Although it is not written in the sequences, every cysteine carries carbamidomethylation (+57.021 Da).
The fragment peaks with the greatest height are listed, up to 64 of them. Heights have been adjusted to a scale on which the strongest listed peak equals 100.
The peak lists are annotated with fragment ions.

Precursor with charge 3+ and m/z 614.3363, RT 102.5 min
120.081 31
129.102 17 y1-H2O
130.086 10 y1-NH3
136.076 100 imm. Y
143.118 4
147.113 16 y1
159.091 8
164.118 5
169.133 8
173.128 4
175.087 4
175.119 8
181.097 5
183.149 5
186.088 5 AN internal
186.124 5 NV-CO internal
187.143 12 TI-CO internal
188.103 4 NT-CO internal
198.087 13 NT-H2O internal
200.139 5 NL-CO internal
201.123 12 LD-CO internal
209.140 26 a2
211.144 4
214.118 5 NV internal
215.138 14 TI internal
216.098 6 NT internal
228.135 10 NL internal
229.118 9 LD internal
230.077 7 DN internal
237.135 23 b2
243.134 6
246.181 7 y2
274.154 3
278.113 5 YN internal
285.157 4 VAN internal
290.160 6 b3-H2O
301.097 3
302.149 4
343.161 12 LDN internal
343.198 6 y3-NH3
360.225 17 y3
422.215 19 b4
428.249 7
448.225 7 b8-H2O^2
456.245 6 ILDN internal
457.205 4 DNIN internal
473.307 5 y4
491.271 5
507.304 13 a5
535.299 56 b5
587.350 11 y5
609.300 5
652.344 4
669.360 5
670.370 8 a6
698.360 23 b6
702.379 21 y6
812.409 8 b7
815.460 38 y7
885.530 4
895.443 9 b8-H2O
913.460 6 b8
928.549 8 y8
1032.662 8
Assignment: HVANLYNTILDNINVK (near certain)
Chemical formula: C82H133N23O25; Calculated monoisotopic mass: 1839.9843 Da; Error: +1.5 ppm; Matched intensity: 81%; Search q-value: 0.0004; Measured neutral mass: 1839.987 Da

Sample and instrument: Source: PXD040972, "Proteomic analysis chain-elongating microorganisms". Conditions of this sample: organism: Clostridium kluyveri-dominated enrichment culture; material: cell pellet; medium: mineral medium. Digested with trypsin. MS instrument: Q Exactive | fragmentation: HCD.